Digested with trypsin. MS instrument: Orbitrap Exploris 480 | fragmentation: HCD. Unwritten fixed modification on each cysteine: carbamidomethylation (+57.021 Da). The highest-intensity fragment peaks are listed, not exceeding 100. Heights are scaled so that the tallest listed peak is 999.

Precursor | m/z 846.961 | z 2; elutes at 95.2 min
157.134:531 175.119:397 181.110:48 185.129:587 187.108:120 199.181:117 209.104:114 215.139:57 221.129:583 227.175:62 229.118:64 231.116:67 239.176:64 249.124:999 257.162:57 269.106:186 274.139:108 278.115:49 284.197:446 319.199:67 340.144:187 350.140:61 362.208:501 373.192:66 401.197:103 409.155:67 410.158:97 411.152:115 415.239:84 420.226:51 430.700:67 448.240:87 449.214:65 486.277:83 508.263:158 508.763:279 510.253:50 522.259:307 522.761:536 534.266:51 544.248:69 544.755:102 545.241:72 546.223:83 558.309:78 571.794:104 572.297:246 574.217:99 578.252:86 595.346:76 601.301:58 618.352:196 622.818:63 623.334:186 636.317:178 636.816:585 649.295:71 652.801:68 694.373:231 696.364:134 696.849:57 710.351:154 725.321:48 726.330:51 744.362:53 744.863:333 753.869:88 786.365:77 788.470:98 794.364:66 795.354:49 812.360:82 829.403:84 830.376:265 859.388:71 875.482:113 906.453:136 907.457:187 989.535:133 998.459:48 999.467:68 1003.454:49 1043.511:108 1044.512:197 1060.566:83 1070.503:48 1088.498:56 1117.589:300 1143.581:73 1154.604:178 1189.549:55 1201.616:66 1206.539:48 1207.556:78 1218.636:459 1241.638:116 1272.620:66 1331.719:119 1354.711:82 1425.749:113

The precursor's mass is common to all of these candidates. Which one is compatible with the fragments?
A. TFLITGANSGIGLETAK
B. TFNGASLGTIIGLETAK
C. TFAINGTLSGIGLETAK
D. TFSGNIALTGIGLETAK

Answer: A

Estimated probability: 99%
Fragment ions:
  249.124 b2
  221.129 a2
  362.208 b3
  1218.636 y13
  284.197 internal IGL
  1117.589 y12
  618.352 y6
  989.535 y10
  1331.719 y14
  875.482 y9
  448.240 y4
  1060.566 y11
  319.199 y3
  231.116 b2-H2O
  1201.616 y13-NH3